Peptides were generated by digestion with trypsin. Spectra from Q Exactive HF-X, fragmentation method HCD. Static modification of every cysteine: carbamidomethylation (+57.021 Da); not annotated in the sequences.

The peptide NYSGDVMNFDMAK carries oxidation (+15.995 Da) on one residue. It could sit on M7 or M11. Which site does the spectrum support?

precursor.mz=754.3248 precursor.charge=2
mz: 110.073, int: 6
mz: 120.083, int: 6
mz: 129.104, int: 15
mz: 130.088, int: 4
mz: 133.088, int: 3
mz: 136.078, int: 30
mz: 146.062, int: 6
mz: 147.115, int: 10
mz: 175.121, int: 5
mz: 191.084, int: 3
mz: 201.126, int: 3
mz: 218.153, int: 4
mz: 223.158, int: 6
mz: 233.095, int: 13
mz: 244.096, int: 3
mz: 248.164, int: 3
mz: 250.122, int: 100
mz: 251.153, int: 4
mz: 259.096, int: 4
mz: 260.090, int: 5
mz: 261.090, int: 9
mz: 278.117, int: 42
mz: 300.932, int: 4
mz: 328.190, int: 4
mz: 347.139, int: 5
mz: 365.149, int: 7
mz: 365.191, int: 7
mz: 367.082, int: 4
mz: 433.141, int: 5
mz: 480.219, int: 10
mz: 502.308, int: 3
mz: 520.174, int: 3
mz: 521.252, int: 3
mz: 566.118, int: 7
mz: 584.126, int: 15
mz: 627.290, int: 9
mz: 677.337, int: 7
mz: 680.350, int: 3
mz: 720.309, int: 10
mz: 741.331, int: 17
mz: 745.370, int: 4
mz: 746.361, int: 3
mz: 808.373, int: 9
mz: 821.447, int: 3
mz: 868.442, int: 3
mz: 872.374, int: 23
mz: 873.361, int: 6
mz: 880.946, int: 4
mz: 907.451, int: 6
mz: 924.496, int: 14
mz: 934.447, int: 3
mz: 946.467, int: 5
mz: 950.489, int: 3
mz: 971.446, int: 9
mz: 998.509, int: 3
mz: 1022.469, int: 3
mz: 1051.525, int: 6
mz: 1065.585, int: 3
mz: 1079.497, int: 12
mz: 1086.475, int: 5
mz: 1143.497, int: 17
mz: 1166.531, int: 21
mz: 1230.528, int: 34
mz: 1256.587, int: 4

M11 accounts for y4 at 480.219, y5 at 627.290 and y6 at 741.331, which M7 cannot do. Localized to M11: NYSGDVMNFDM(ox)AK.

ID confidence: secure, 99%
What each peak is: 147.115 = y1 +K, 218.153 = y2 +A, 365.191 = y3 +M(ox), 480.219 = y4 +D, 627.290 = y5 +F, 741.331 = y6 +N, 872.374 = y7 +M, 971.446 = y8 +V, 1086.475 = y9 +D, 1143.497 = y10 +G, 1230.528 = y11 +S, 278.117 = b2 +NY, 365.149 = b3 +S, 129.104 = y1-H2O, 130.088 = y1-NH3, 201.126 = y2-NH3, 677.337 = y6-CH4SO, 808.373 = y7-CH4SO, 907.451 = y8-CH4SO, 1022.469 = y9-CH4SO, 1079.497 = y10-CH4SO, 1166.531 = y11-CH4SO, 261.090 = b2-NH3, 347.139 = b3-H2O, 520.174 = b5-NH3, 250.122 = a2, 260.090 = int. SGD, 120.083 = immonium F, 136.078 = immonium Y